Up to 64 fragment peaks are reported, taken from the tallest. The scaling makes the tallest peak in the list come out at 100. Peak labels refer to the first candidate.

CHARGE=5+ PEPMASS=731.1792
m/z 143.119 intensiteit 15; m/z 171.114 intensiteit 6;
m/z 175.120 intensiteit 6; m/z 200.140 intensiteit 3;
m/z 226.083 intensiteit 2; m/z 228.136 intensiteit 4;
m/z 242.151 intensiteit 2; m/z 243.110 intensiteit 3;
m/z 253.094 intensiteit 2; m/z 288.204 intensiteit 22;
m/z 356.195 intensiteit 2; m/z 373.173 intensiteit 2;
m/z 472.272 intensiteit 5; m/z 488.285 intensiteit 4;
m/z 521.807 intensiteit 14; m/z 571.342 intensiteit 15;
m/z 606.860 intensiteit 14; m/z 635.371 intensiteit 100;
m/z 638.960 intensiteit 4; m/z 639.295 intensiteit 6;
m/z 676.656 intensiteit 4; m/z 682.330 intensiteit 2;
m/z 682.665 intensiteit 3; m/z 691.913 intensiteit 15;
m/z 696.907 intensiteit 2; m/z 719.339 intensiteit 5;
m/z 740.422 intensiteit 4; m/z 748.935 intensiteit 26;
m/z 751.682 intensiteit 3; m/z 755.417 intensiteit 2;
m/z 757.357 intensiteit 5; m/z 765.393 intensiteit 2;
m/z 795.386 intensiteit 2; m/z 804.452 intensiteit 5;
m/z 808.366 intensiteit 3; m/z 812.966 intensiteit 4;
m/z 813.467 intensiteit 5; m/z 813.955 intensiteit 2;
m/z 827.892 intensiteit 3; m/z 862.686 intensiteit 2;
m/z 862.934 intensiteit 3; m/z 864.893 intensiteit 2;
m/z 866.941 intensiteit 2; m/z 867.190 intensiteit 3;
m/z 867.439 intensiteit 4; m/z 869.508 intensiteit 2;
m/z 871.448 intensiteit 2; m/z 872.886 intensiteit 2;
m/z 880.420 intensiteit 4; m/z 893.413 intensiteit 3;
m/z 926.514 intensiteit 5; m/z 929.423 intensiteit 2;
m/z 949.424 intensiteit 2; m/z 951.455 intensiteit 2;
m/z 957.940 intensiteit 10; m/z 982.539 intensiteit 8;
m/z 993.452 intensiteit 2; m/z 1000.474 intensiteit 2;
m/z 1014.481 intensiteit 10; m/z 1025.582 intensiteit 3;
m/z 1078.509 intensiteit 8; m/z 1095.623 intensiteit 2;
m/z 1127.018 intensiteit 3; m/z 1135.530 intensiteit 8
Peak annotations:
y(1)	175.120
y(2)	288.204
y(4)	488.285
y(8)++	472.272
y(9)++	521.807
y(10)++	571.342
y(11)++	606.860
y(12)++	635.371
y(13)++	691.913
y(14)++	748.935
y(15)++	812.966
y(16)++	869.508
b(2)	171.114
b(7)	765.393
b(8)	880.420
b(9)	951.455
b(14)++	827.892
b(15)++	893.413
b(16)++	957.940
b(16)+++	638.960
b(17)++	1014.481
b(17)+++	676.656
b(18)++	1078.509
b(18)+++	719.339
b(19)++	1135.530
b(19)+++	757.357
y(8)-NH3	926.514
y(9)-NH3	1025.582
y(14)-NH3++	740.422
y(15)-NH3++	804.452
b(16)-NH3++	949.424
b(19)-NH3++	1127.018
a(2)	143.119
int AK	200.140
int NL	228.136
int LQ	242.151
int QN	243.110
int HD	253.094
int LQN	356.195
b(16)+++ 13C	639.295
y(15)++ 13C	813.467
Shortlist:
#1 GLENTLHDAKHWHDMELQNLGAVVGRLEAELR - confident, 99%
Mods: none | Formula: C158H251N49O49S | Monoisotopic mass: 3650.8376 Da | Matched intensity: 86% | Backbone bonds with an ion: 18 of 31 | From protein: Phakinin (BFSP2, Q13515) | Species: Homo sapiens

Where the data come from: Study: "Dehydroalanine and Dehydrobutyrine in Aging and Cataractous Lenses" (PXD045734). Derived from Homo sapiens. Sample details: material: lens fiber cells; extract: urea-insoluble fraction. Proteolysis: trypsin. Fragment spectra were generated by HCD and measured on Q Exactive.